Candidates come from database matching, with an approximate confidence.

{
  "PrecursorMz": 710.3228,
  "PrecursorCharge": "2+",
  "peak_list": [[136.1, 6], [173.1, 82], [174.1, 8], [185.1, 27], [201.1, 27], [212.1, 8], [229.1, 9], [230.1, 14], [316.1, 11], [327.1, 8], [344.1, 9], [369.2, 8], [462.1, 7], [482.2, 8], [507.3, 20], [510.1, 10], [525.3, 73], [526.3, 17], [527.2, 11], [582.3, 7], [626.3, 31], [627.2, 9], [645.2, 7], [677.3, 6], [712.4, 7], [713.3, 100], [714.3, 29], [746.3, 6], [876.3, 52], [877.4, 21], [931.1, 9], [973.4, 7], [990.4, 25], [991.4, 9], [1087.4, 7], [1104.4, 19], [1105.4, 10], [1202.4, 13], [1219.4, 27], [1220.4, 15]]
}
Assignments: 713.3: y6, 173.1: a2, 525.3: y4, 876.3: y7, 626.3: y5, 714.3: y6 iso1, 201.1: b2, 185.1: y1, 1219.4: y10, 990.4: y8, 507.3: y4-18, 1104.4: y9, 1220.4: y10 iso1, 1202.4: y10-17, 316.1: b3, 1105.4: y9 iso1, 991.4: y8 iso1, 627.2: y5 iso1, 1087.4: y9-17, 973.4: y8-17, 136.1: Imm-Y
Sequence: SLDNNYSTPNER[Label:13C(6)15N(4)]
Posterior probability: 0.99
Modified residues: a heavy SILAC label on R12
Intensity explained: 77%
Protein's organism: Homo sapiens
Neutral mass: 1418.631 Da

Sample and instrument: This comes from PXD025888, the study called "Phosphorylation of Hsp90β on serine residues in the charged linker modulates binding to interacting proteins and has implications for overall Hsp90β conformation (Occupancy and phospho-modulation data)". Biological source: Homo sapiens. MS/MS acquired on Orbitrap Fusion. Fragment masses are of low resolution, good to about 0.5 m/z.